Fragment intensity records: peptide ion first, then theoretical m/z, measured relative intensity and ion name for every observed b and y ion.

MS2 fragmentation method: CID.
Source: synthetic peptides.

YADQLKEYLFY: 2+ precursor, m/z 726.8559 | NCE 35
peak 235.1077 3 "b2"
peak 329.1496 55 "y2"
peak 350.1347 5 "b3"
peak 360.1898 1 "b6(2+)"
peak 442.2336 4 "y3"
peak 478.1932 5 "b4"
peak 506.2427 1 "b8(2+)"
peak 552.2922 2 "y8(2+)"
peak 562.7848 17 "b9(2+)"
peak 591.2773 37 "b5"
peak 605.2970 5 "y4"
peak 609.8057 2 "y9(2+)"
peak 636.3190 74 "b10(2+)"
peak 645.3243 1 "y10(2+)"
peak 719.3723 3 "b6"
peak 734.3396 1 "y5"
peak 848.4149 7 "b7"
peak 862.4345 18 "y6"
peak 975.5186 8 "y7"
peak 1011.4782 18 "b8"
peak 1103.5771 3 "y8"
peak 1124.5623 100 "b9"
peak 1218.6041 6 "y9"
peak 1271.6306 24 "b10"
peak 1289.6412 1 "y10"

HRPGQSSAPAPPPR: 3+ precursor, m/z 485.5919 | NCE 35
peak 175.1190 1 "y1"
peak 185.1159 1 "y3(2+)"
peak 196.1137 1 "b3(2+)"
peak 224.6244 1 "b4(2+)"
peak 233.6423 26 "y4(2+)"
peak 269.1608 1 "y5(2+)"
peak 272.1717 1 "y2"
peak 288.6537 1 "b5(2+)"
peak 294.1673 8 "b2"
peak 317.6872 60 "y6(2+)"
peak 332.1697 2 "b6(2+)"
peak 353.2057 4 "y7(2+)"
peak 369.2245 4 "y3"
peak 375.6857 8 "b7(2+)"
peak 391.2201 1 "b3"
peak 411.2043 100 "b8(2+)"
peak 440.2378 1 "y9(2+)"
peak 448.2415 1 "b4"
peak 459.7307 10 "b9(2+)"
peak 466.2773 45 "y4"
peak 495.2492 31 "b10(2+)"
peak 537.3143 8 "y5"
peak 543.7756 2 "b11(2+)"
peak 576.3001 1 "b5"
peak 581.3042 15 "y12(2+)"
peak 592.3020 1 "b12(2+)"
peak 634.3671 68 "y6"
peak 640.8284 1 "b13(2+)"
peak 659.3547 1 "y13(2+)"
peak 663.3322 1 "b6"
peak 705.4042 3 "y7"
peak 750.3641 3 "b7"
peak 792.4363 1 "y8"
peak 821.4012 41 "b8"
peak 879.4683 1 "y9"
peak 989.4911 1 "b10"
peak 1161.6011 1 "y12"

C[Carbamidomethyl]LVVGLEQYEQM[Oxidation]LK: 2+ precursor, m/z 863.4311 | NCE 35
peak 260.1969 2 "y2"
peak 274.1220 9 "b2"
peak 373.1904 47 "b3"
peak 407.2323 7 "y3"
peak 472.2588 16 "b4"
peak 478.2313 1 "y7(2+)"
peak 529.2803 4 "b5"
peak 535.2908 12 "y4"
peak 542.7526 1 "y8(2+)"
peak 599.2946 1 "y9(2+)"
peak 627.8054 1 "y10(2+)"
peak 642.3643 16 "b6"
peak 664.3334 19 "y5"
peak 677.3396 9 "y11(2+)"
peak 726.8738 11 "y12(2+)"
peak 771.4069 16 "b7"
peak 783.4158 1 "y13(2+)"
peak 827.3968 27 "y6"
peak 899.4655 13 "b8"
peak 955.4553 26 "y7"
peak 1062.5288 13 "b9"
peak 1084.4979 46 "y8"
peak 1191.5714 17 "b10"
peak 1197.5820 15 "y9"
peak 1254.6035 100 "y10"
peak 1319.6300 9 "b11"
peak 1353.6719 51 "y11"
peak 1452.7402 14 "y12"
peak 1466.6654 6 "b12"
peak 1579.7495 15 "b13"

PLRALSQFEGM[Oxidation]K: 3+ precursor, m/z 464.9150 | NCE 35
peak 147.1128 3 "y1"
peak 176.0885 1 "y3(2+)"
peak 184.1263 2 "b3(2+)"
peak 211.1441 4 "b2"
peak 219.6448 2 "b4(2+)"
peak 276.1868 23 "b5(2+)"
peak 294.1482 2 "y2"
peak 314.1440 21 "y5(2+)"
peak 319.7029 24 "b6(2+)"
peak 351.1697 43 "y3"
peak 367.2452 8 "b3"
peak 378.1733 6 "y6(2+)"
peak 383.7321 50 "b7(2+)"
peak 421.6893 9 "y7(2+)"
peak 438.2823 100 "b4"
peak 457.2664 13 "b8(2+)"
peak 478.2313 1 "y8(2+)"
peak 480.2122 46 "y4"
peak 513.7499 9 "y9(2+)"
peak 521.7877 14 "b9(2+)"
peak 550.2984 10 "b10(2+)"
peak 551.3664 39 "b5"
peak 591.8004 39 "y10(2+)"
peak 623.8161 8 "b11(2+)"
peak 627.2807 99 "y5"
peak 638.3984 19 "b6"
peak 648.3425 35 "y11(2+)"
peak 755.3392 7 "y6"
peak 766.4570 35 "b7"
peak 842.3713 8 "y7"
peak 913.5254 3 "b8"
peak 955.4553 1 "y8"
peak 1026.4924 1 "y9"
peak 1042.5680 1 "b9"
peak 1099.5895 1 "b10"

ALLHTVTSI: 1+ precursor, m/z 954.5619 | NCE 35
peak 298.2125 1 "b3"
peak 320.1816 1 "y3"
peak 419.2500 1 "y4"
peak 435.2714 14 "b4"
peak 520.2977 2 "y5"
peak 536.3191 42 "b5"
peak 635.3875 100 "b6"
peak 657.3566 29 "y6"
peak 736.4352 64 "b7"
peak 770.4407 16 "y7"
peak 823.4672 65 "b8"
peak 883.5247 1 "y8"

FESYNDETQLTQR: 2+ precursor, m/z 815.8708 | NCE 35
peak 277.1183 17 "b2"
peak 303.1775 21 "y2"
peak 364.1503 14 "b3"
peak 404.2252 84 "y3"
peak 438.2327 1 "y7(2+)"
peak 517.3093 75 "y4"
peak 527.2136 4 "b4"
peak 552.7676 7 "y9(2+)"
peak 634.2993 12 "y10(2+)"
peak 641.2566 16 "b5"
peak 645.3679 60 "y5"
peak 677.8153 100 "y11(2+)"
peak 742.3366 7 "y12(2+)"
peak 746.4155 75 "y6"
peak 756.2835 18 "b6"
peak 875.4581 46 "y7"
peak 885.3261 9 "b7"
peak 986.3738 7 "b8"
peak 990.4850 45 "y8"
peak 1104.5280 61 "y9"
peak 1114.4324 16 "b9"
peak 1227.5165 39 "b10"
peak 1267.5913 29 "y10"
peak 1328.5641 11 "b11"
peak 1354.6233 36 "y11"
peak 1456.6227 12 "b12"
peak 1483.6659 1 "y12"

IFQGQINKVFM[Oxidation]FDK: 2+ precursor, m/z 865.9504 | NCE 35
peak 261.1598 6 "b2"
peak 262.1397 11 "y2"
peak 389.2183 12 "b3"
peak 409.2082 35 "y3"
peak 446.2398 7 "b4"
peak 465.2638 1 "b8(2+)"
peak 465.7413 1 "y7(2+)"
peak 514.7980 2 "b9(2+)"
peak 522.7628 4 "y8(2+)"
peak 556.2436 34 "y4"
peak 574.2984 20 "b5"
peak 588.3322 3 "b10(2+)"
peak 643.3341 6 "y10(2+)"
peak 661.8499 4 "b11(2+)"
peak 687.3824 33 "b6"
peak 703.3120 100 "y5"
peak 735.8741 74 "y12(2+)"
peak 792.8976 11 "b13(2+)"
peak 801.4254 17 "b7"
peak 802.3804 50 "y6"
peak 809.4083 69 "y13(2+)"
peak 929.5203 15 "b8"
peak 930.4753 33 "y7"
peak 1028.5887 81 "b9"
peak 1044.5183 76 "y8"
peak 1157.6023 49 "y9"
peak 1175.6571 53 "b10"
peak 1285.6609 10 "y10"
peak 1322.6925 19 "b11"
peak 1342.6824 55 "y11"
peak 1469.7610 12 "b12"
peak 1470.7410 19 "y12"
peak 1584.7880 23 "b13"
peak 1617.8093 1 "y13"

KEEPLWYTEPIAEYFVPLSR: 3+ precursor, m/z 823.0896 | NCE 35
peak 258.1448 2 "b2"
peak 262.1510 3 "y2"
peak 286.1818 8 "y5(2+)"
peak 299.1658 4 "b5(2+)"
peak 375.2350 4 "y3"
peak 387.1874 5 "b3"
peak 392.2054 1 "b6(2+)"
peak 441.2476 7 "y7(2+)"
peak 472.2878 100 "y4"
peak 484.2402 5 "b4"
peak 524.2609 9 "b8(2+)"
peak 541.2875 6 "y9(2+)"
peak 571.3562 47 "y5"
peak 588.7822 8 "b9(2+)"
peak 597.3243 8 "b5"
peak 637.3086 12 "b10(2+)"
peak 646.3559 41 "y11(2+)"
peak 693.8506 22 "b11(2+)"
peak 710.8772 17 "y12(2+)"
peak 718.4246 87 "y6"
peak 729.3692 34 "b12(2+)"
peak 761.4010 34 "y13(2+)"
peak 783.4036 60 "b6"
peak 793.8905 70 "b13(2+)"
peak 842.9327 23 "y14(2+)"
peak 875.4222 47 "b14(2+)"
peak 881.4880 47 "y7"
peak 946.4669 24 "b7"
peak 948.9564 44 "b15(2+)"
peak 992.5144 16 "y16(2+)"
peak 998.4905 79 "b16(2+)"
peak 1010.5306 29 "y8"
peak 1047.5145 14 "b8"
peak 1081.5676 21 "y9"
peak 1103.5590 14 "b18(2+)"
peak 1105.5620 3 "y18(2+)"
peak 1147.0750 16 "b19(2+)"
peak 1170.0834 9 "y19(2+)"
peak 1176.5571 24 "b9"
peak 1194.6517 9 "y10"
peak 1273.6100 3 "b10"
peak 1291.7045 9 "y11"
peak 1386.6940 8 "b11"
peak 1420.7471 1 "y12"
peak 1457.7311 3 "b12"
peak 1521.7948 1 "y13"
peak 1586.7737 4 "b13"
peak 1684.8582 1 "y14"
peak 1749.8370 1 "b14"
peak 1896.9054 1 "b15"

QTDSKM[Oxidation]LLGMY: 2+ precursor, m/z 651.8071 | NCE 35
peak 182.0812 1 "y1"
peak 230.1135 3 "b2"
peak 313.1216 13 "y2"
peak 345.1405 3 "b3"
peak 354.1551 1 "b6(2+)"
peak 370.1431 25 "y3"
peak 432.1725 2 "b4"
peak 436.2245 1 "y7(2+)"
peak 467.2391 3 "b8(2+)"
peak 479.7404 1 "y8(2+)"
peak 483.2272 15 "y4"
peak 495.7499 15 "b9(2+)"
peak 537.2539 6 "y9(2+)"
peak 560.2675 32 "b5"
peak 561.2701 100 "b10(2+)"
peak 596.3112 3 "y5"
peak 707.3029 2 "b6"
peak 743.3466 5 "y6"
peak 820.3869 8 "b7"
peak 871.4416 4 "y7"
peak 933.4710 39 "b8"
peak 958.4736 7 "y8"
peak 990.4924 12 "b9"
peak 1073.5006 11 "y9"
peak 1121.5330 7 "b10"
peak 1174.5482 1 "y10"

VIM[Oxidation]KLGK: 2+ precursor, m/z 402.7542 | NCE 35
peak 147.1128 8 "y1"
peak 204.1343 7 "y2"
peak 213.1598 26 "b2"
peak 223.1603 1 "y4(2+)"
peak 296.6780 7 "y5(2+)"
peak 301.1907 1 "b5(2+)"
peak 317.2183 13 "y3"
peak 353.2200 45 "y6(2+)"
peak 360.1952 14 "b3"
peak 445.3133 11 "y4"
peak 488.2901 6 "b4"
peak 592.3487 100 "y5"
peak 601.3742 7 "b5"
peak 658.3956 6 "b6"
peak 705.4327 10 "y6"